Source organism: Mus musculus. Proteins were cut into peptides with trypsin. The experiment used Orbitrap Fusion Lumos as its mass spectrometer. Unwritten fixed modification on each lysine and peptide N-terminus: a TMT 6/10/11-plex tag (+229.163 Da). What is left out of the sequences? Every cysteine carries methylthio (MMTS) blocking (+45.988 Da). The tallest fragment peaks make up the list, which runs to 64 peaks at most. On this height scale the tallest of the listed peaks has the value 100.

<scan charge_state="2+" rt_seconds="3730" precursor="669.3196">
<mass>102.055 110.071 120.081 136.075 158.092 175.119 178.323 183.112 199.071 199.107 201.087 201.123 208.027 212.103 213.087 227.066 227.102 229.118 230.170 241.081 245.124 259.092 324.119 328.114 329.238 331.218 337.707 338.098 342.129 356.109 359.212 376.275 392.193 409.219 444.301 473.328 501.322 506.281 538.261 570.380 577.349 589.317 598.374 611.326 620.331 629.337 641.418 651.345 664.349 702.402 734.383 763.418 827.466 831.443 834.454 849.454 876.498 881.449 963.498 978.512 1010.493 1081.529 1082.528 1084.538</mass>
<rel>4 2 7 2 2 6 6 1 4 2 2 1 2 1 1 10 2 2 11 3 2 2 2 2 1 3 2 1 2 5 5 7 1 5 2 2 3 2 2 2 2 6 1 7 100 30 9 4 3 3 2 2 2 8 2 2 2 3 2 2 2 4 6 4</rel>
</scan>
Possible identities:
1) EFT(+79.97)LEFSR (confident, 99%)
Share of listed intensity explained: 53%
Backbone bonds with an ion: 6 of 7
Observed mass: 1336.625 Da
Labelled peaks:
imm(E)	102.055
imm(F)	120.081
y1-NH3	158.092
y1	175.119
tag ion	230.170
y2-NH3	245.124
a1	331.218
b1	359.212
y3-NH3	392.193
y3	409.219
b2	506.281
y4	538.261
b3-H3PO4	589.317
precursor-H3PO4^2	620.331
y5	651.345
b4-H3PO4	702.402
y6-H3PO4	734.383
b5-H3PO4	831.443
y7-H3PO4	881.449
b6-H3PO4	978.512